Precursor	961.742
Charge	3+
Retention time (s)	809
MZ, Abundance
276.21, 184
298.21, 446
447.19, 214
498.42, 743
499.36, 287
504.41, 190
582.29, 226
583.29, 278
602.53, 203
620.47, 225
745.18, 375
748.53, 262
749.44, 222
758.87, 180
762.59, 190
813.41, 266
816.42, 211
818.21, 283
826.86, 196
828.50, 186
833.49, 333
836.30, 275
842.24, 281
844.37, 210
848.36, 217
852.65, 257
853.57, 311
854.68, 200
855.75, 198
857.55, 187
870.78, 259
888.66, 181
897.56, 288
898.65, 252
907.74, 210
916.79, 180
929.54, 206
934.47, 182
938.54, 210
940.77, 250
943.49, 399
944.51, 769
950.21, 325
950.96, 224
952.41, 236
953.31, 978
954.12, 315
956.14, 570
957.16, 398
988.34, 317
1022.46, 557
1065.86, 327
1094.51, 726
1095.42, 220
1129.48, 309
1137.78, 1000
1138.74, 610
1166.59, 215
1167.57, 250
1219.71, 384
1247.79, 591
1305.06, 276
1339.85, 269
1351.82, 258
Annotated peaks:
276.21	y(2)
620.47	y(6)
836.30	y(8)
1166.59	y(12)
1351.82	y(14)
745.18	y(15)++
907.74	y(18)++
1022.46	y(21)++
1065.86	y(22)++
1137.78	y(24)++
1247.79	y(26)++
447.19	b(4)
952.41	b(19)++
813.41	y(16)++ or y(25)+++
956.14	p-H2O+++
ID: C(+57.02)DNGYSGSASATSHHGKGESGSEGSLSEK [0.99]
PTMs: carbamidomethylation on C1
Chemical formula: C113H175N37O50S
Cleavages seen: 13 of 28
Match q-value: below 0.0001
Measured neutral mass: 2882.204 Da

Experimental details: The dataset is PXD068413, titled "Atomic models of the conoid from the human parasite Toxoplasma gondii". In terms of species, the sample is from Toxoplasma gondii. Digest: trypsin. Spectra from Orbitrap Eclipse. Fragment masses are of low resolution, good to about 0.5 m/z.